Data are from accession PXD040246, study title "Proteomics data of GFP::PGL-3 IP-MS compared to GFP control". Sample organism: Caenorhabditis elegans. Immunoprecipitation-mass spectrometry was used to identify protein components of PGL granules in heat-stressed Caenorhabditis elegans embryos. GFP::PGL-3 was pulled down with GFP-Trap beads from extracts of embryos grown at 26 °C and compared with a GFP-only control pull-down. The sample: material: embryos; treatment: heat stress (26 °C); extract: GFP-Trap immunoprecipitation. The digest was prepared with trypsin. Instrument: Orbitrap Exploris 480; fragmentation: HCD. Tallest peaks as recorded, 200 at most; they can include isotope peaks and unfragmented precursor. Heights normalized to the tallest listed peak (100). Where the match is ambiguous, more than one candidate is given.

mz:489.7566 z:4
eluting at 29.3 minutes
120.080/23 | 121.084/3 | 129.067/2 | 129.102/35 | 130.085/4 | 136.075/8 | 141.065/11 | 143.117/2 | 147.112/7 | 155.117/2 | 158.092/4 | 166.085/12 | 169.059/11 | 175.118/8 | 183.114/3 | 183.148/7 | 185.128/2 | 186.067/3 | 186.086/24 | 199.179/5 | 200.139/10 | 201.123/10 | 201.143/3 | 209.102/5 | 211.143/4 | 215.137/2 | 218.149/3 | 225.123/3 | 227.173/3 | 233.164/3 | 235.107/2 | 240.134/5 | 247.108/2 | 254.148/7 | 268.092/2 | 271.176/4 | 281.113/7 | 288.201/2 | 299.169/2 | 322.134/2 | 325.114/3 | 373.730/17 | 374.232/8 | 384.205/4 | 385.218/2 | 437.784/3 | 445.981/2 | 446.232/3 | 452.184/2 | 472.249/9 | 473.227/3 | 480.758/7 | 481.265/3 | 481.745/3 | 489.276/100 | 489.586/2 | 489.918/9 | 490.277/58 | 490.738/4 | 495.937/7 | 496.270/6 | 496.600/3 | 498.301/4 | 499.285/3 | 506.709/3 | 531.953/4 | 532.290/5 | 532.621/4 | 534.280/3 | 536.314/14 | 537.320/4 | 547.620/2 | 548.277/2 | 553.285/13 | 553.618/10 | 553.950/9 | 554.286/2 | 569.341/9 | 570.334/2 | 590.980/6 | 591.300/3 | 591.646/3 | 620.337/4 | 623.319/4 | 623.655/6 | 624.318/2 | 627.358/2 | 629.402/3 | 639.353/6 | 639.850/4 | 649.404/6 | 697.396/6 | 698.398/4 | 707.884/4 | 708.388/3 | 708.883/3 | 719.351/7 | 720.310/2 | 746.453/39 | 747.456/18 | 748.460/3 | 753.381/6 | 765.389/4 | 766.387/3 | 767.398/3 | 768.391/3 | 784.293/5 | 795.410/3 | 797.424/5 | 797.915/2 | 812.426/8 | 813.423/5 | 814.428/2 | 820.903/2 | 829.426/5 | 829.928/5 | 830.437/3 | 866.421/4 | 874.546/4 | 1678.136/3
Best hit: ANIGDAHAM[Oxidation]GQKPITFIR
How sure: 0.99
Lower-ranked matches: n/a
Mods: oxidation on M9 | Formula: C85H138N26O25S | Calculated mass: 1955.0047 Da | Backbone bonds with an ion: 12 of 17 | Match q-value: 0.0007 | Protein's organism: Caenorhabditis elegans | Measured neutral mass: 1954.997 Da | Order not shown by the fragments: A1-N2, A8-Q11, T15-F16
Fragment assignments:
746.453  y6
186.086  b2
120.080  F immonium
747.456  y6 M+1
373.730  y6++
536.314  y4
553.285  y15+++
169.059  b2-NH3
553.618  y15+++ M+1
553.950  y15+++ M+2
374.232  y6++ M+1
175.118  y1
495.937  y13+++
590.980  y16+++
639.353  y11++
649.404  y5
496.270  y13+++ M+1
797.424  y15-CH4SO++
829.426  y15++
829.928  y15++ M+1
537.320  y4 M+1
639.850  y11++ M+1
707.884  y12++
158.092  a2
271.176  a3
874.546  y7
748.460  y6 M+2
534.280  y14+++
437.784  y7++
121.084  F immonium M+1
708.388  y12++ M+1
496.600  y13+++ M+2
830.437  y15++ M+2
554.286  y15+++ M+3
820.903  y15-NH3++
299.169  b3
288.201  y2